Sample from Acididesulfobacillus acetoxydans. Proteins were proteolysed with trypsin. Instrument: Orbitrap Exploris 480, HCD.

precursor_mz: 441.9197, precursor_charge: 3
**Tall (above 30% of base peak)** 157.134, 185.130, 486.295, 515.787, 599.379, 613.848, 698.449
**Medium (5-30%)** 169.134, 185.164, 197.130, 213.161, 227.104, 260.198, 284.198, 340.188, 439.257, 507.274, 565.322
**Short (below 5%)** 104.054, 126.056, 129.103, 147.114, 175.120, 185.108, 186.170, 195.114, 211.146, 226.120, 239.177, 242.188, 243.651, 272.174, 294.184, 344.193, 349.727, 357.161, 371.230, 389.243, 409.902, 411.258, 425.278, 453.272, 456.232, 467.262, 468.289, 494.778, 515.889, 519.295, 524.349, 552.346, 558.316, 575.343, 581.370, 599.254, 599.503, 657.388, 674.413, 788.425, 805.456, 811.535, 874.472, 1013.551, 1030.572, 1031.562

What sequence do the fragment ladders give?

At charge 3+, a precursor m/z of 441.9197 gives a neutral mass of 1322.737 Da.

y series | from C-terminus | start H2O + H+ (19.018):
y1 175.120: +156.102 = R
y2 272.174: +97.054 = P
y4 575.343: +303.169 = possibly F + R (order not shown)
y5 674.413: +99.070 = V
y6 805.456: +131.043 = M
y8 1030.572: +225.116 = possibly P + Q (order not shown)
Mass difference, last y ion to MH+: 293.17 = possibly H + R (order not shown)

For the b series, read from the N-terminus and start from a proton (1.007):
b2 195.114: +194.107 = maybe P + P
b3 294.184: +99.070 = V
b5 519.295: +225.111 = possibly P + Q (order not shown)

Combined: <194.107>V<225.111>MV<303.169>PR. These steps give only the mass of each gap.

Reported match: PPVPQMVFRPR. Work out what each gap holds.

194.107 Da is PP, whose residues add up to 194.106.
225.111 Da is PQ, whose residues add up to 225.111.
303.169 Da is FR, whose residues add up to 303.170.
Calculated mass 1322.728 Da; observed 1322.737 Da.

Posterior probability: 99%
Labelled peaks:
515.79,y8²⁺
613.85,y10²⁺
565.32,y9²⁺
507.27,y8-NH3²⁺
1030.57,y8
805.46,y6
272.17,y2
558.32,y4-NH3
467.26,y7²⁺
788.43,y6-NH3
195.11,b2
294.18,b3
657.39,y5-NH3
344.19,y8³⁺
104.05,imm M
1013.55,y8-NH3
575.34,y4
175.12,y1
357.16,internal PQM
519.30,b5
674.41,y5
456.23,internal VPQM